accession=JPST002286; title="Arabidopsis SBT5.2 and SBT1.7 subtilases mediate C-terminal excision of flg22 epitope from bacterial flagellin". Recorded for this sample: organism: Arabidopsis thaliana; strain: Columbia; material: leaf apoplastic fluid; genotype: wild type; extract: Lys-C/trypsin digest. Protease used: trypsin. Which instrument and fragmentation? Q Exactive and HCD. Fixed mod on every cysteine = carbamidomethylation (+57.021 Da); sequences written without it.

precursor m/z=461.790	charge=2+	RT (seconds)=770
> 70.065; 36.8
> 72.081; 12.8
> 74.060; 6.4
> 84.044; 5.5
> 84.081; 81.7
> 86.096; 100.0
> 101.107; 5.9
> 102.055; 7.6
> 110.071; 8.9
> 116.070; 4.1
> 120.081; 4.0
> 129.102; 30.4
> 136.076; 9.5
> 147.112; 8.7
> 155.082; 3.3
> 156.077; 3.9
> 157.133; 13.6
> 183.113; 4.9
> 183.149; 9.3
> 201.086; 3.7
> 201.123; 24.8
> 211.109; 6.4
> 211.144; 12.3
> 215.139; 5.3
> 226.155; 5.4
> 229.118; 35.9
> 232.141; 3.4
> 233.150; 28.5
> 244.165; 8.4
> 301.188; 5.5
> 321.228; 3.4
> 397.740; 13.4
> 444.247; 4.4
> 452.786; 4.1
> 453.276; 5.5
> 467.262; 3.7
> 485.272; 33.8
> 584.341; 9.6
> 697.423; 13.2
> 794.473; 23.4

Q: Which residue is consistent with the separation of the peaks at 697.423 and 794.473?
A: The two peaks differ by 97.050; this matches proline (P), residue mass 97.053.

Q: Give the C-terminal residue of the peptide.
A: Lysine [K].

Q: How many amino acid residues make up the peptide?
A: The peptide has 9 residues.

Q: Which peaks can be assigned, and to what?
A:
147.112 y1 +K
244.165 y2 +P
301.188 y3 +G
485.272 y5 +PS
584.341 y6 +V
697.423 y7 +L
794.473 y8 +P
397.740 y8²⁺
226.155 b2 +KP
129.102 y1-H2O
467.262 y5-H2O
321.228 b3-H2O
211.144 b4-NH3²⁺
101.107 a1
452.786 p-H2O²⁺
453.276 p-NH3²⁺
155.082 internal GP
70.065 imm. P
72.081 imm. V
84.081 imm. K-NH3
86.096 imm. L/I

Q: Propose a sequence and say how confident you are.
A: KPLVPSGPK, secure, 99%

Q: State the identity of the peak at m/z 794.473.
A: That peak, m/z 794.473, is y8: the last 8 residues (PLVPSGPK), charge 1+.

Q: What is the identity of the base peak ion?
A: m/z 86.096 is identified as imm. L/I, representing the immonium ion of leucine or isoleucine.

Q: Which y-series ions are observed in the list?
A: y1, y2, y3, y5, y6, y7 and y8.